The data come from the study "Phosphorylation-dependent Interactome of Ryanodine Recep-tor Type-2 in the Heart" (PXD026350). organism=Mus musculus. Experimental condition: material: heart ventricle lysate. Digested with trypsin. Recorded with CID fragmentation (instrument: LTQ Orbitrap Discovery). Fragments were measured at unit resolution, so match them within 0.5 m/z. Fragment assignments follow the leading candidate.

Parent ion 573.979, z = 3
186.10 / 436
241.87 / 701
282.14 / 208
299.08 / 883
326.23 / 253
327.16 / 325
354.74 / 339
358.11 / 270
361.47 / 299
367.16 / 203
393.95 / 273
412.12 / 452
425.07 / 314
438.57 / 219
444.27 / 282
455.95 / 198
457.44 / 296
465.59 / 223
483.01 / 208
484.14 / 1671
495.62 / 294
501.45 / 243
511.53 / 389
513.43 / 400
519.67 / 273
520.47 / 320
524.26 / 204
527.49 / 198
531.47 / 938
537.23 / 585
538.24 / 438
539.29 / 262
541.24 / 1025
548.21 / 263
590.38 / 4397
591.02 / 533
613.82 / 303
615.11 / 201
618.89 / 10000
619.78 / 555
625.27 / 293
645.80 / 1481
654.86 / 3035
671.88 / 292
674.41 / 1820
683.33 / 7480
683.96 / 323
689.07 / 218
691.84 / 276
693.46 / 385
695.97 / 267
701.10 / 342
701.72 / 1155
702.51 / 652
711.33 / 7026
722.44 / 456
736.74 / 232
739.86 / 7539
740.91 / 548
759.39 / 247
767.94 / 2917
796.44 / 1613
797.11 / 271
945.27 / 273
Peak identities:
* 186.10 = b2
* 299.08 = b3
* 412.12 = b4
* 531.47 = y14 3+
* 541.24 = b5
* 590.38 = y10 2+
* 645.80 = y11-H2O 2+
* 654.86 = y11 2+
* 711.33 = y12 2+
* 767.94 = y13 2+
* 796.44 = y14 2+
Top candidate: [Carbamidomethyl]-AGLLEPEVFHLNPAR, likely
Neutral mass: 1718.915 Da